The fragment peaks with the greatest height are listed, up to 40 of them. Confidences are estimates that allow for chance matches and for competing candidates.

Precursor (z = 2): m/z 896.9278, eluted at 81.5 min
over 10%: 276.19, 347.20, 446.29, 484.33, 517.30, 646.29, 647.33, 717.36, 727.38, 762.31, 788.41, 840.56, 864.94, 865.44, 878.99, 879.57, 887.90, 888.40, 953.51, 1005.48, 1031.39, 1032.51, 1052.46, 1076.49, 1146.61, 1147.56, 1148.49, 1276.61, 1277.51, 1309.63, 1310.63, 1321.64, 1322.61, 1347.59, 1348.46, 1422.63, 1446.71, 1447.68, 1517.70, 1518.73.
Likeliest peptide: AAVELYDGGEAAEAVAKE
P(correct): 0.99
Mods: none; Formula: C77H121N19O30; Calculated monoisotopic mass: 1791.8527 Da; Precursor error: -6.5 ppm; Backbone bonds with an ion: 11 of 17; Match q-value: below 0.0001; Protein match: Uncharacterized protein (AB1Y20_004627, A0AB34IZB9); Species: Prymnesium parvum; Measured neutral mass: 1791.841 Da; Order taken from the database: A1-E4, G8-E10, K17-E18
Marked peaks: {"y2": 276.19, "y3": 347.20, "y4": 446.29, "b5": 484.33, "y5": 517.30, "y6": 646.29, "b6": 647.33, "y7": 717.36, "b7": 762.31, "y8": 788.41, "precursor-H2O^2": 887.90, "b10": 1005.48, "y11": 1031.39, "y11+i": 1032.51, "b11": 1076.49, "y12": 1146.61, "b13": 1276.61, "b13+i": 1277.51, "y13": 1309.63, "y13+i": 1310.63, "b14": 1347.59, "b14+i": 1348.46, "y14": 1422.63, "b15": 1446.71, "b15+i": 1447.68, "b16": 1517.70, "b16+i": 1518.73}

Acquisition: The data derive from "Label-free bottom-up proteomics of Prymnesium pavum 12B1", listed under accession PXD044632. The sample was taken from Prymnesium parvum. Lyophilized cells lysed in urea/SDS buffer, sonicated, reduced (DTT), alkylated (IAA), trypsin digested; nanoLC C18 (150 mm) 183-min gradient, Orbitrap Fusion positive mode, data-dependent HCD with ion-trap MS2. Experimental condition: strain: 12B1; material: lyophilized cell pellet; extract: tryptic peptides (urea/SDS lysate). Enzymatic digestion was performed using trypsin. Peptides were fragmented with CID and the spectra were recorded on Orbitrap Fusion. Fragment m/z values are accurate only to about 0.5.